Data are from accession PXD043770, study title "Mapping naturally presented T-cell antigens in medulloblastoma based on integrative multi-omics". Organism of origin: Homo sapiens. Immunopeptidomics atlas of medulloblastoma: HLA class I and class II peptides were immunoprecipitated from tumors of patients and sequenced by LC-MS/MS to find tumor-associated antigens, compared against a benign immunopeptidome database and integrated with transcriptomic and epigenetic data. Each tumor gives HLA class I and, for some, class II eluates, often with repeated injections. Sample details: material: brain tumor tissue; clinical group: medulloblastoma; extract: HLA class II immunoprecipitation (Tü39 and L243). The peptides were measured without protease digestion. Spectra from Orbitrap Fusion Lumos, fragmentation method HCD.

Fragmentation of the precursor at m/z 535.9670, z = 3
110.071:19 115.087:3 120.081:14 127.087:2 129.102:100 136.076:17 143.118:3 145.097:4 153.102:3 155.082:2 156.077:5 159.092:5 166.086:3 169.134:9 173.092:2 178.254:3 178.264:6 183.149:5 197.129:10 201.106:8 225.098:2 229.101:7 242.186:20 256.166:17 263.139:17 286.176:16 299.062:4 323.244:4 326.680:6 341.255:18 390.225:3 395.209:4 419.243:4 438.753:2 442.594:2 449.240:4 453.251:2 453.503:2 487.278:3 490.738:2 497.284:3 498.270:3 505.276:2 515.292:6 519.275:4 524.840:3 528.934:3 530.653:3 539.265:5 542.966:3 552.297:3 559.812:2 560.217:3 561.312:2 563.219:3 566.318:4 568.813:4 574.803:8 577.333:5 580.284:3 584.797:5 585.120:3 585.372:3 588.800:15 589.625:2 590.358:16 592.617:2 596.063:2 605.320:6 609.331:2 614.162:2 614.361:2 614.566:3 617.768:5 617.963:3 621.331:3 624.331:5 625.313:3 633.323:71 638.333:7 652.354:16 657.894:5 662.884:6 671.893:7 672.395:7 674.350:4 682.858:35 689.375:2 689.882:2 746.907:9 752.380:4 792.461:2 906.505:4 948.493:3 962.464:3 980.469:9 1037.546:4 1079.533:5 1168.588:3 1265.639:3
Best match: IKVPMMNSKKYPVA
Probability correct: 99%
Close rivals: n/a
Modified residues: none
From protein: Plasma protease C1 inhibitor (SERPING1, P05155)
Protein positions: 320-333
Fragment assignments:
- 136.076: Imm-Y
- 242.186: b2
- 286.176: y3
- 323.244: b3-H2O
- 341.255: b3
- 449.240: y4
- 498.270: y13^3
- 519.275: y9^2
- 577.333: y5
- 584.797: y10^2
- 633.323: y11^2
- 652.354: b11-NH3^2
- 674.350: y12-NH3^2
- 682.858: y12^2
- 746.907: y13^2
- 792.461: y7
- 906.505: y8
- 1037.546: y9
- 1168.588: y10
- 1265.639: y11